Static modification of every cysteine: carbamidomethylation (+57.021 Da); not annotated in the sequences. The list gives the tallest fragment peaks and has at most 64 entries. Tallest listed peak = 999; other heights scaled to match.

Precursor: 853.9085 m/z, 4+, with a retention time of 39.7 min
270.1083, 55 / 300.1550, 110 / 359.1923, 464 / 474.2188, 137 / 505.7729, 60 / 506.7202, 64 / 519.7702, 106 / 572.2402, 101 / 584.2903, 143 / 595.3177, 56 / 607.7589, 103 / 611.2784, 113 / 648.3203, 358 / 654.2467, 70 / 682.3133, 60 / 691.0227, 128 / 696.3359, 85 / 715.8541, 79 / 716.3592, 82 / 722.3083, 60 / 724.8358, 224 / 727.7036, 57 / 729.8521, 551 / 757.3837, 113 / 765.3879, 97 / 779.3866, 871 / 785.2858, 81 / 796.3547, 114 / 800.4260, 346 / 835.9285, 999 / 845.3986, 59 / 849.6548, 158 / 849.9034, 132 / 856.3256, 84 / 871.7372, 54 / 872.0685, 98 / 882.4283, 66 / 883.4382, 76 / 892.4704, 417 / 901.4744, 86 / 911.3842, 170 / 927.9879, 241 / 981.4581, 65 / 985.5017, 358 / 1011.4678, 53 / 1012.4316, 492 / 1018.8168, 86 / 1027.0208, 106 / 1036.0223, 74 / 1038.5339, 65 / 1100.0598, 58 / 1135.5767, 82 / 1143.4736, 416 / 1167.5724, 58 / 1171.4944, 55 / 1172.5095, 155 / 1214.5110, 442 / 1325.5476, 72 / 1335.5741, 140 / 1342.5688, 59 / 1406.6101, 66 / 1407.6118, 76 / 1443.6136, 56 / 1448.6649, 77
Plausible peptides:
* SRVTLQDTHEQYVLLADTQAMTDNAHDPDK	99%
Chemical formula: C143H226N42O53S
Matched intensity: 82%
Bonds covered: 21 of 29
Protein: Tryptophan--tRNA ligase (trpS, Q0KEA6)
Location: 34-63
Order taken from the database: S1-D7, P28-K30
Marked peaks:
835.9285: b14++
779.3866: b13++
729.8521: b12++
1012.4316: y9
359.1923: y3
1214.5110: y11
892.4704: b15++
1143.4736: y10
985.5017: b17++
648.3203: b11++
800.4260: b7
927.9879: b16++
911.3842: y8
849.6548: p-NH3++++
584.2903: b10++
474.2188: y4
849.9034: p-NH3++++ M+1
691.0227: b18+++
796.3547: y7
611.2784: y5
757.3837: b20+++
300.1550: internal LAD
519.7702: b9++
1027.0208: b18-H2O++
607.7589: y11++
572.2402: y10++
872.0685: y23+++ M+1
901.4744: b8
1018.8168: b27+++
1135.5767: b20++
1036.0223: b18++
1325.5476: y12-NH3
1038.5339: b9
506.7202: y9++
682.3133: y6
722.3083: y13++
1342.5688: y12
1100.0598: b19++
1167.5724: b10
1443.6136: y13
595.3177: b15+++
871.7372: y23+++

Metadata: The analysed material came from Cupriavidus necator H16. Sample details: strain: H16 (DSM 428); genome: GCA_000009285.2; material: whole cells; setting: chemostat steady state; medium: minimal medium, ammonium limitation (fructose carbon source); dilution rate: 0.20 per hour. Proteolysis: trypsin. The peptide ions were fragmented by HCD; the mass spectrometer was Q Exactive HF.